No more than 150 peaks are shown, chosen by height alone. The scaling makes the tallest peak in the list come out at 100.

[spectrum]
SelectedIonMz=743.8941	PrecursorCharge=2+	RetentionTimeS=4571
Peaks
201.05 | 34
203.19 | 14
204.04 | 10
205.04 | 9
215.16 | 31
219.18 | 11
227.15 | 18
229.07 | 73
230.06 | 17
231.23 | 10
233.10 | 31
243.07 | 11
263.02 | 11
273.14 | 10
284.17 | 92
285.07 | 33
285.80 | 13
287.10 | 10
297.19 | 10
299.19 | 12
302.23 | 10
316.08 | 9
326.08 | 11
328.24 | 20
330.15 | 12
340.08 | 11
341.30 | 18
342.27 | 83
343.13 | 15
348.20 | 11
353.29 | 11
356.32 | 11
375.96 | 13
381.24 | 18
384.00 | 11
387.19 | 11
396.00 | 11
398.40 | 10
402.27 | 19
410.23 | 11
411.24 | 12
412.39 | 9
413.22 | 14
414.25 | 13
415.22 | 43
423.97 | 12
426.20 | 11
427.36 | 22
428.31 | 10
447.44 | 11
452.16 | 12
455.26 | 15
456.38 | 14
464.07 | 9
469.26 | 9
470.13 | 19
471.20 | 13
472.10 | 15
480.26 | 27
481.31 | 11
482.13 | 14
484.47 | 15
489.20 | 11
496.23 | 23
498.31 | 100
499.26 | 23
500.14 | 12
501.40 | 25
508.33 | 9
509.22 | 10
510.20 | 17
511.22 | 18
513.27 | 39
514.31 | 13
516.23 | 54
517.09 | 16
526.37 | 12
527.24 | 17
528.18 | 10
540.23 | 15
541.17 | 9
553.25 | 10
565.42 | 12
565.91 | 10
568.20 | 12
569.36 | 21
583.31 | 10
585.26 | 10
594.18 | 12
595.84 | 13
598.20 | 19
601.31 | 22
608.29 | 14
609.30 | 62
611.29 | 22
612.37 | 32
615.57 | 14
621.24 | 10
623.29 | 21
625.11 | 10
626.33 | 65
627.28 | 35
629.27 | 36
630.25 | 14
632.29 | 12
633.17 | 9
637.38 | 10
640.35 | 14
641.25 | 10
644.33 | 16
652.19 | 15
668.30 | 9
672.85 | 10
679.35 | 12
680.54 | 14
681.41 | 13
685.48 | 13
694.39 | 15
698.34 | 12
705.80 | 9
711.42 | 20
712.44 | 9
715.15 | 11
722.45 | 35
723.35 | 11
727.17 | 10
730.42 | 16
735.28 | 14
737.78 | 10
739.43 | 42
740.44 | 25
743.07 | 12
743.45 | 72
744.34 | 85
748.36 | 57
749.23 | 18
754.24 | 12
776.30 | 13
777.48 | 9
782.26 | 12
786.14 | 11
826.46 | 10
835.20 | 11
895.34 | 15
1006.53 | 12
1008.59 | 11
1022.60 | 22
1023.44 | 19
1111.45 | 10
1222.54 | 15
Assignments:
233.10: y2
748.36: y7
229.07: b2
342.27: b3
455.26: b4
569.36: b5
626.33: b6
739.43: b7
1022.60: b10
215.16: y2-H2O
608.29: b6-H2O
609.30: b6-NH3
201.05: a2
627.28: b6 iso1
740.44: b7 iso1
749.23: y7 iso1
Top candidate: VELINGLPADMTIT, 99%
PTMs: none; Monoisotopic mass: 1485.7749 Da; Precursor error: -0.8 ppm; Matched intensity: 22%; Bond coverage: 8 of 13; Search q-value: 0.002

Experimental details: The sample analysed here came from Arabidopsis thaliana. Experimental condition: genotype: DCS5 overexpression (YFP tag); treatment: immunoprecipitation bait DCS5 (YFP tag). Proteins were cut into peptides with trypsin. Instrument and fragmentation method: Orbitrap Fusion, HCD. Fragment masses are of low resolution, good to about 0.5 m/z.